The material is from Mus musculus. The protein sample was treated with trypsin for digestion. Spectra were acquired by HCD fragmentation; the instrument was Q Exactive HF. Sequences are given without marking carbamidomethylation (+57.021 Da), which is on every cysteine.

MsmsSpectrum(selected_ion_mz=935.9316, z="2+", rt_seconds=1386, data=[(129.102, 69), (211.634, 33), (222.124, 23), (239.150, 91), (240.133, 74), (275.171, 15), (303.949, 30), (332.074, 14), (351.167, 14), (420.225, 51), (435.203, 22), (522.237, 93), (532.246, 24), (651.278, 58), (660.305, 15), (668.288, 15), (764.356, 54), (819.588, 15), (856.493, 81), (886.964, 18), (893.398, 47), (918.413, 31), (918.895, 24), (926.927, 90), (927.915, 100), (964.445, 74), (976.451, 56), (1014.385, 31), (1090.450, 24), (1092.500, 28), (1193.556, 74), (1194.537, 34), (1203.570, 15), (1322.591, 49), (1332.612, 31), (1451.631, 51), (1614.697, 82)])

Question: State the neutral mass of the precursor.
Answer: 1869.849 Da; that is (m/z − 1.00728) times 2.

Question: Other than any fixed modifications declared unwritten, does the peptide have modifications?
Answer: Negative.

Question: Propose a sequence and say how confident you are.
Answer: QKYEETQAELESCQK
Posterior probability: 99%
Lower-ranked matches: none close

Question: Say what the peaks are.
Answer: 129.102 y1-H2O, 239.150 b2-H2O, 240.133 b2-NH3, 275.171 y2, 420.225 b3, 435.203 y3, 522.237 y4, 532.246 b4-NH3, 651.278 y5, 660.305 b5-H2O, 764.356 y6, 893.398 y7, 926.927 prec-H2O^2+, 964.445 y8, 1092.500 y9, 1193.556 y10, 1322.591 y11, 1332.612 b11-NH3, 1451.631 y12, 1614.697 y13

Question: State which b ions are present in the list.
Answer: b3.

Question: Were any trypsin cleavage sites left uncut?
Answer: Count: 1. Location: after K2.

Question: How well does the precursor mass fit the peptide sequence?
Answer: From the calculated m/z, 935.9280, an error of +3.8 ppm follows.

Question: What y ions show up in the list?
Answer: y2, y3, y4, y5, y6, y7, y8, y9, y10, y11, y12 and y13.